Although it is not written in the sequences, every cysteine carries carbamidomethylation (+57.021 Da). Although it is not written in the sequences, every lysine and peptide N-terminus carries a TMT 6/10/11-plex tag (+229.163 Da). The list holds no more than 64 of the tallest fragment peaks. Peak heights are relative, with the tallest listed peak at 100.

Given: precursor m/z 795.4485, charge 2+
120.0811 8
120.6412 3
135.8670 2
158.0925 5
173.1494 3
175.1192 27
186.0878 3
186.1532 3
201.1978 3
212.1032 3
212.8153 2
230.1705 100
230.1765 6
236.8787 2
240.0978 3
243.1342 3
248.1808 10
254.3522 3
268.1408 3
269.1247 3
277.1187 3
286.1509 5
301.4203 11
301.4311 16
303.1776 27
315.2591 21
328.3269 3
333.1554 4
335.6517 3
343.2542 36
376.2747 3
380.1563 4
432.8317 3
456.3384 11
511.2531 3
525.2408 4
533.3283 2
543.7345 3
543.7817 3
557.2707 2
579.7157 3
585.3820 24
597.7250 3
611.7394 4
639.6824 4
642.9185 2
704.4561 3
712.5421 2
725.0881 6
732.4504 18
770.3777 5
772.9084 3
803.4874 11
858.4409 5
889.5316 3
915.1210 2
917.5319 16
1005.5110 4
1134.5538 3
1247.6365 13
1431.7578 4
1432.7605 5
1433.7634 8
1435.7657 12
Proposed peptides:
1) IIEFANIQEQR 99%
Modified residues: only the fixed ones
Elemental formula: C68[13C]4H117N18[15N]O21
Calculated monoisotopic mass: 1588.8776 Da
Precursor mass error: +3.0 ppm
Share of listed intensity explained: 68%
Protein match: Meiosis-specific nuclear structural protein 1 (Mns1, Q61884)
Position in protein: 270-280
Matched peaks:
* 175.12 = y1 +R
* 303.18 = y2 +Q
* 858.44 = y7
* 1005.51 = y8 +F
* 1134.55 = y9 +E
* 1247.64 = y10 +I
* 343.25 = b1 +I
* 456.34 = b2 +I
* 585.38 = b3 +E
* 732.45 = b4 +F
* 803.49 = b5 +A
* 917.53 = b6 +N
* 158.09 = y1-NH3
* 286.15 = y2-NH3
* 770.38 = y6-NH3
* 315.26 = a1
* 704.46 = a4
* 889.53 = a6
* 186.09 = internal AN
* 243.13 = internal IE
* 277.12 = internal EF
* 333.16 = internal FAN
* 120.08 = immonium F
* 230.17 = cleaved tag

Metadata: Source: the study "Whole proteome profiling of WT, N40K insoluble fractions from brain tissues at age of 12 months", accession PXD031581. Species of origin: Mus musculus. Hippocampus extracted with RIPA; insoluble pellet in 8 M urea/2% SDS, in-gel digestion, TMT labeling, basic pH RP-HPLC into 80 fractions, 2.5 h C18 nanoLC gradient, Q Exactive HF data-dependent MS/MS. Sample conditions: run type: fraction series; material: hippocampus; time: 12 months of age; extract: RIPA-insoluble fraction (8 M urea, 2% SDS); tmt mix: wild type and N40K transgenic; fraction: 15. Protein cleavage by trypsin. MS2 spectra: HCD, acquired on Q Exactive HF.